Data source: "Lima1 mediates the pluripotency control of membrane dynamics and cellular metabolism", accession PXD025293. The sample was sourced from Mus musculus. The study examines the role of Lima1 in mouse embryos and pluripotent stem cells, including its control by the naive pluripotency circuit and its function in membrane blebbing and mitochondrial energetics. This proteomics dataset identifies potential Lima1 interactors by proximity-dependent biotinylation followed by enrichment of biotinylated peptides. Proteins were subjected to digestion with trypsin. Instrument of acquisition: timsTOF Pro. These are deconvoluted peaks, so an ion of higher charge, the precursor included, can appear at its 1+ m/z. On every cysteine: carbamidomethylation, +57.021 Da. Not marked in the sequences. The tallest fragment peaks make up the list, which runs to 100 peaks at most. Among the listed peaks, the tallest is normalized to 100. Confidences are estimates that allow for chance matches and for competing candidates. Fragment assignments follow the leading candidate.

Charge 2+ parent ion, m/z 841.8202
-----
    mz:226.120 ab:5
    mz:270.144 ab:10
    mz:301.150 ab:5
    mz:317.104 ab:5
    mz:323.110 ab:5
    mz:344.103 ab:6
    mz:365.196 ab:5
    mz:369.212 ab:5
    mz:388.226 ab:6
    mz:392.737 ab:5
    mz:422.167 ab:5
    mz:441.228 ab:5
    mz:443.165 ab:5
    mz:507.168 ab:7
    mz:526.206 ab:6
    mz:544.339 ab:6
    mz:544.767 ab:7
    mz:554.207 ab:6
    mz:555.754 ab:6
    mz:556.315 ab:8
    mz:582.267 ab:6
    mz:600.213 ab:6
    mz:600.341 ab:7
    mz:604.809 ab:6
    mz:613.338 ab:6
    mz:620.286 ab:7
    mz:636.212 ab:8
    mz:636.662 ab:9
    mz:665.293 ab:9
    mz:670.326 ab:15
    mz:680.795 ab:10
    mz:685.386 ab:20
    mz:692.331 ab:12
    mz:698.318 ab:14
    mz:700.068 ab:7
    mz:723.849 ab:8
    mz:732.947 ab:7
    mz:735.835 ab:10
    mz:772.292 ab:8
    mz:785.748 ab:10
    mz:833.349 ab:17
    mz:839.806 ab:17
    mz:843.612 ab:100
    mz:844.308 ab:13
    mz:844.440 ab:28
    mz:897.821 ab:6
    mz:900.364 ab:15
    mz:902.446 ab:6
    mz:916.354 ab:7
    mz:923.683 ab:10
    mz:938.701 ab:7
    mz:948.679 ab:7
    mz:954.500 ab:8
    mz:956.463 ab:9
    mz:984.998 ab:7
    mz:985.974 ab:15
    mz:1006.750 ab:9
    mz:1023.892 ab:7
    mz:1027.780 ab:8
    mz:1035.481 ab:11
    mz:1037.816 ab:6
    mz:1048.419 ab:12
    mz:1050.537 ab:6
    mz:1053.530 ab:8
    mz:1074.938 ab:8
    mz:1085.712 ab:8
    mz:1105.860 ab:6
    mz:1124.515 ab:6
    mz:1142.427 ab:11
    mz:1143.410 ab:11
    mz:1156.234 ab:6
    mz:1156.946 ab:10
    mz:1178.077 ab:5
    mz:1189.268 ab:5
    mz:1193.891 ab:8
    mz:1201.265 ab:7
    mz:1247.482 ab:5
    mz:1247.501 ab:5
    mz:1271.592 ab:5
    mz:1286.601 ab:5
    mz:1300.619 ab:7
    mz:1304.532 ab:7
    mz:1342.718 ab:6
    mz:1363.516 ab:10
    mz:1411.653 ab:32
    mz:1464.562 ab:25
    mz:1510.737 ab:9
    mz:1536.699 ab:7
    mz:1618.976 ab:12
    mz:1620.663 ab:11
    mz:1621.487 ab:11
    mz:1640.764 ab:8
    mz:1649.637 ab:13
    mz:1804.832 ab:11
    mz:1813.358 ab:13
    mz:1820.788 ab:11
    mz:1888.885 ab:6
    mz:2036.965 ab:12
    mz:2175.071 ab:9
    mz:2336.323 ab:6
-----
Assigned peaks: {"422.167": "y3", "507.168": "b5", "636.212": "b6", "900.364": "y7", "1247.501": "y10", "1304.532": "y11", "1464.562": "y12"}
Proposed sequence: M[+15.9949]ACGAEFSMLM[+15.9949]DCK (about even); alternatively M[+15.9949]ACGAEFSM[+15.9949]LMDCK (less likely)
Protein: Protein RCC2 (Rcc2, Q8BK67); Protein positions: 257-270; Measured neutral mass: 1681.626 Da